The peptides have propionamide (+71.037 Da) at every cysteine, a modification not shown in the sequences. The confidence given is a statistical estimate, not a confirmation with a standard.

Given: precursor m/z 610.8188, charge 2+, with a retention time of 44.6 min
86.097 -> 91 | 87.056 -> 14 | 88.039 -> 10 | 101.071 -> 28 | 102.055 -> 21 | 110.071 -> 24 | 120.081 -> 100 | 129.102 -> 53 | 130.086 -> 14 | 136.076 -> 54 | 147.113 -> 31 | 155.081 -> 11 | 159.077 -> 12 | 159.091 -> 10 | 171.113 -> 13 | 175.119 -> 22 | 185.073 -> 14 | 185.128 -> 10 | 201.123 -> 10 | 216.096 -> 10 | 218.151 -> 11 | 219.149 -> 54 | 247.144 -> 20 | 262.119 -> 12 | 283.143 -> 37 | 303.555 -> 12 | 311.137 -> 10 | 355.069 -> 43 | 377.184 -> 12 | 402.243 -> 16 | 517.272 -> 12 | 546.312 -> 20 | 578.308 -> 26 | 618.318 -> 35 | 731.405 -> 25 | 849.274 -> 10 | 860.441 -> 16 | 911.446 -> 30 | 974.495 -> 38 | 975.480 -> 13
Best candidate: VFNELTDVQR (very strong, 99%)
Molecular formula: C53H85N15O18; Theoretical neutral mass: 1219.6197 Da; Error: +2.7 ppm; Neutral mass: 1219.623 Da; Residues the ladder does not order: V1-F2, V8-Q9
Ions assigned: immonium L/I (86.097), immonium N (87.056), immonium D (88.039), immonium Q (101.071), immonium E (102.055), immonium F (120.081), y1 (175.119), a2 (219.149), b2 (247.144), int. FN (262.119), y3 (402.243), y4 (517.272), y5 (618.318), y6 (731.405), y7 (860.441), y8 (974.495)

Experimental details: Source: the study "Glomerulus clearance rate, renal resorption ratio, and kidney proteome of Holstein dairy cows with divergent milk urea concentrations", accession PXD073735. The sample comes from Bos taurus. Experimental condition: strain: German Holstein; material: kidney cortex and medulla; medium: total mixed ration, 15% crude protein. The digestion used trypsin. The measurements were made on Q Exactive HF.